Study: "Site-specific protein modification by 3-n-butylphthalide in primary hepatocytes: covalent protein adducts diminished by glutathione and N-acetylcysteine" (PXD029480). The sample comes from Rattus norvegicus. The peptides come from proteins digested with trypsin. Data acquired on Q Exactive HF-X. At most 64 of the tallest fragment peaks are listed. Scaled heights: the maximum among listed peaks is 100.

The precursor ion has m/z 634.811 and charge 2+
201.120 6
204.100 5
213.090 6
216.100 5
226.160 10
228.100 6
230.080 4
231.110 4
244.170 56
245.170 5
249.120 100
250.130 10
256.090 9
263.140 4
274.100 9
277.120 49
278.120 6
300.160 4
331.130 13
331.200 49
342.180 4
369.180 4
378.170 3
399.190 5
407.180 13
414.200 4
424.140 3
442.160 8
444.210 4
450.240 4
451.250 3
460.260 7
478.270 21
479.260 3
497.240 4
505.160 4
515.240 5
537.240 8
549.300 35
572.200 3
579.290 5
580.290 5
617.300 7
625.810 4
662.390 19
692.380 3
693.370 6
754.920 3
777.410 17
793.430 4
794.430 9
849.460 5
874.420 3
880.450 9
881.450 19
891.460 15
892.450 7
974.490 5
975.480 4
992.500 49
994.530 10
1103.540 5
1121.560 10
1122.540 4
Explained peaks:
y2	244.170
y3	331.200
y4	478.270
y5	549.300
y6	662.390
y7	777.410
y8	891.460
y9	992.500
y10	1121.560
b2	277.120
b3	378.170
y4-H2O	460.260
y8-NH3	874.420
y9-H2O	974.490
y9-NH3	975.480
y10-H2O	1103.540
a2	249.120
precursor-H2O(2+)	625.810
int. TN	216.100
int. ND	230.080
int. DLA	300.160
int. NDLA	414.200
int. TNDL	444.210
Match: FETNDLAFSPK
Match confidence: 99%
PTMs: none | Calculated monoisotopic mass: 1267.6085 Da | Intensity explained: 64% | Bonds covered: 9 of 10 | Protein match: 2-Hydroxyacid oxidase 1 (Hao1, B0BNF9) | Position in protein: 186-196 | Protein's organism: Rattus norvegicus | Order not fixed by the main ion series: P10-K11